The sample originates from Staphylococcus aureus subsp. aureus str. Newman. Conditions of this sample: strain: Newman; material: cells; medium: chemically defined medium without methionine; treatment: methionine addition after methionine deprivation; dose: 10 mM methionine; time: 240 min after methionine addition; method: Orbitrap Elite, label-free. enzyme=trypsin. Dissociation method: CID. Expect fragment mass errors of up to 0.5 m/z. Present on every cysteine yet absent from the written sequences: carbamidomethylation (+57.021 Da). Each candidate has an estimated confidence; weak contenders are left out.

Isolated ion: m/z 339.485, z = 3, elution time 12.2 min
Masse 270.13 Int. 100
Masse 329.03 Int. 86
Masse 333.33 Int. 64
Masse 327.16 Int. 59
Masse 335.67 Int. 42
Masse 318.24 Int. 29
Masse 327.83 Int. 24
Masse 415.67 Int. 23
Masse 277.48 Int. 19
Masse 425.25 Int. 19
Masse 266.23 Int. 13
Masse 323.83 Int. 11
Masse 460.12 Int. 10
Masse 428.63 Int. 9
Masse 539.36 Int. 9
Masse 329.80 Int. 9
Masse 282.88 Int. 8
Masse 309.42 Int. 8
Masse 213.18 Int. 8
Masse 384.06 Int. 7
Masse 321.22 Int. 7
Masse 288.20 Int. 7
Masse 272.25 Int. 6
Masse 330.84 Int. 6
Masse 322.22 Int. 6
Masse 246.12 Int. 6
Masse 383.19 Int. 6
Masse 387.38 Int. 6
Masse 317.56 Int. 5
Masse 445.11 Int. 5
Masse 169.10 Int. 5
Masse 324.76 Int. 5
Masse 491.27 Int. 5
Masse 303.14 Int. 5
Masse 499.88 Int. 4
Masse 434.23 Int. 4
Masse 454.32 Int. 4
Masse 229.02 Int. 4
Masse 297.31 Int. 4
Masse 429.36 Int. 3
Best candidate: EGCMNHLR (prob. 0.99)
Molecular formula: C39H65N15O13S2
Share of listed intensity explained: 46%
Backbone bonds with an ion: 5 of 7
From protein: Probable malate:quinone oxidoreductase 2 (mqo2, P65424)
Location: 371-378
Organism: Staphylococcus aureus
Neutral mass: 1015.433 Da
Interpreted peaks: 288.20 -> y2 +LR, 425.25 -> y3 +H, 539.36 -> y4 +N, 335.67 -> y5²⁺ +M, 415.67 -> y6²⁺ +C, 169.10 -> b2-H2O, 329.03 -> b3-H2O, 460.12 -> b4-H2O, 270.13 -> y4²⁺ or y2-H2O